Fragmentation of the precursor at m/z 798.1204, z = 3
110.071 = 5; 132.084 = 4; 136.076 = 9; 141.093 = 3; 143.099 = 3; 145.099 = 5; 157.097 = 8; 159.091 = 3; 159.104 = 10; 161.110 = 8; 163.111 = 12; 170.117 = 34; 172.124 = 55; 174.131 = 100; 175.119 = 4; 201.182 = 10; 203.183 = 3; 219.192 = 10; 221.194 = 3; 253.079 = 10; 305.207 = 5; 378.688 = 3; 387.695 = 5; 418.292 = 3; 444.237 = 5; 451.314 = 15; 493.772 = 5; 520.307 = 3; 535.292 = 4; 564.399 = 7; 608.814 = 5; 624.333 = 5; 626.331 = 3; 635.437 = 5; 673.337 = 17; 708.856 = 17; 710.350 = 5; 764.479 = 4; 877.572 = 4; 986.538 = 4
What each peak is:
451.31 y1
564.40 y2
635.44 y3
764.48 y4
673.34 b3
387.70 b4^2+
444.24 b5^2+
986.54 b6
493.77 b6^2+
608.81 b8^2+
708.86 b10^2+
378.69 b4-H2O^2+
535.29 b7-H2O^2+
110.07 imm H
Peptide call: [iTRAQ8plex]-AC[Carbamidomethyl]HTLVTEEAVLEALK[iTRAQ8plex]
Match probability: 99%
Mods: an iTRAQ 8-plex tag on the N-terminus, carbamidomethylation on C2 and an iTRAQ 8-plex tag on K16
Precursor mass error: +4.2 ppm
Explained intensity: 24%
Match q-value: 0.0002
Protein's organism: Penaeus vannamei
Residues whose order the peaks leave open: A1-H3, T7-E8, E9-A10, V11-L12

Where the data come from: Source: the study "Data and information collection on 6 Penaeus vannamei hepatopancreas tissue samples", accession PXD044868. Origin (species): Penaeus vannamei. Experimental condition: material: hepatopancreas; treatment: white spot syndrome virus infection; time: 12 h post infection. The digestion used trypsin. Measured on Q Exactive HF.